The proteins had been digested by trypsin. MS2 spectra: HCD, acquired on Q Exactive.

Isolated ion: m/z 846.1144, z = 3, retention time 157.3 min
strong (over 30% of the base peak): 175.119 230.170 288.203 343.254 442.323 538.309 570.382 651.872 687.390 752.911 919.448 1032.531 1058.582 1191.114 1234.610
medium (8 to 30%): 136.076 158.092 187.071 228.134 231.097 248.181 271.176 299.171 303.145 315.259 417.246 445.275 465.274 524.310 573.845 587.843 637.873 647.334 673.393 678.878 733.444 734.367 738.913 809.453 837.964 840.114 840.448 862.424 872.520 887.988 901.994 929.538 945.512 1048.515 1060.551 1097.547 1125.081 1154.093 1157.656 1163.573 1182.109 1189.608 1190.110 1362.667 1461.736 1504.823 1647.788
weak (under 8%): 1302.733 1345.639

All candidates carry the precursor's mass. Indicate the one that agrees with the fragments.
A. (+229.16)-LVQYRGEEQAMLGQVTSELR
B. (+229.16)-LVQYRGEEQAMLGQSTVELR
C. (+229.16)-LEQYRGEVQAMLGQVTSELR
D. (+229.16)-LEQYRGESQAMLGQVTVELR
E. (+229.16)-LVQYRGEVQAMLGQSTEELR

(E)

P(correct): 99%
Ion assignments: immonium Y 136.08, y1-NH3 158.09, y1 175.12, internal-GE 187.07, internal-VQ 228.13, tag ion 230.17, internal-TE 231.10, y2-NH3 271.18, y2 288.20, internal-VQA 299.17, a1 315.26, b1 343.25, y3 417.25, b2 442.32, b5(2+) 445.28, b6-NH3(2+) 465.27, b7(2+) 538.31, b3 570.38, b8(2+) 587.84, y5 647.33, b9(2+) 651.87, b10-NH3(2+) 678.88, b10(2+) 687.39, b4 733.44, y6 734.37, b11(2+) 752.91, b12(2+) 809.45, b13(2+) 837.96, parent-H2O(3+) 840.11, parent-NH3(3+) 840.45, y7 862.42, b5-NH3 872.52, b14(2+) 901.99, y8 919.45, b6-NH3 929.54, b15(2+) 945.51, y9 1032.53, b7-NH3 1058.58, b17(2+) 1060.55, y19(2+) 1097.55, b18(2+) 1125.08, b8-NH3 1157.66, y10 1163.57, y11 1234.61, b9 1302.73, y12-NH3 1345.64, y12 1362.67, y13 1461.74, b11 1504.82, y15 1647.79